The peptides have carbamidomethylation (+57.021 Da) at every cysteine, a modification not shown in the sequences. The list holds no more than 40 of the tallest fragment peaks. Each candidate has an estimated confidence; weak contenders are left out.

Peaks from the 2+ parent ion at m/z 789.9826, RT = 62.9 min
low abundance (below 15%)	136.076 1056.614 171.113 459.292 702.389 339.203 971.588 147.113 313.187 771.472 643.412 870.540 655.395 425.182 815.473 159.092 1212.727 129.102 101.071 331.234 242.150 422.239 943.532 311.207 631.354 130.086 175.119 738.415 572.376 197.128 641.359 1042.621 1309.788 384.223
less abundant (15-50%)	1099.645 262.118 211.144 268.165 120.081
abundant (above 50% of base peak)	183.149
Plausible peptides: {"LGVPIGATVQAIQAIK": "99%"}
Modified residues: none
Error: +0.1 ppm
Species: Synechococcus sp.
Specificity: one end was not made by the enzyme
Stretches of unproven order: L1-G2, A14-I15
What each peak is: Imm-Q 101.071; y1-H2O 129.102; y1-NH3 130.086; y1 147.113; b2 171.113; int IGA 242.150; int PIG 268.165; int QAI 313.187; y3 331.234; int PIGA 339.203; int AIQA 384.223; y4 459.292; y5 572.376; y6 643.412; y13²⁺ 655.395; y7 771.472; y8 870.540; y9 971.588; y10 1042.621; y11 1099.645; y12 1212.727; y13 1309.788

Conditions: Sampled organism(s): Synechococcus elongatus PCC 7942 = FACHB-805. Conditions of this sample: strain: PCC 7942; material: isolated thylakoid membranes; genotype: wild type; medium: BG11; treatment: growth light (40 µmol photons m-2 s-1); time: 14 days. The protease used was trypsin. Acquired on Q Exactive.